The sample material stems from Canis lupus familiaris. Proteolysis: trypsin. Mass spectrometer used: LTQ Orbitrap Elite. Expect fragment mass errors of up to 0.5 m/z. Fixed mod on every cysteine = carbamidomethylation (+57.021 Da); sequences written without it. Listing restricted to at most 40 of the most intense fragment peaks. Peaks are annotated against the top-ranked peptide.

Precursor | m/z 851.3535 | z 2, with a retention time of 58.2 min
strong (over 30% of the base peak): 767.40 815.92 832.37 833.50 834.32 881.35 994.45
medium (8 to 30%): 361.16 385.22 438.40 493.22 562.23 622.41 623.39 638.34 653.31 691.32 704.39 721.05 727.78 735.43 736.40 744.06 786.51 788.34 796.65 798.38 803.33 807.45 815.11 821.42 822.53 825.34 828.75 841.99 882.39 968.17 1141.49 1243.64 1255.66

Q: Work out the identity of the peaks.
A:
493.22: y4
653.31: y5
767.40: y6
881.35: y7
994.45: y8
1141.49: y9
1255.66: y10
821.42: b7
691.32: b6-17
803.33: b7-18
882.39: y7 13C

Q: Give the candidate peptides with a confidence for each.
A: TETDNFINNCCGTR
Reliability: 99%
Other possibilities: none in contention

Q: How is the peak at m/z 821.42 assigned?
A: m/z 821.42 represents b7, namely the first 7 residues (TETDNFI), charge 1+.

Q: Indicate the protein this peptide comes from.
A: Peptidase S1 domain-containing protein (A0A8C0RTY7), residues 188 to 201 (shared; other genes: 4).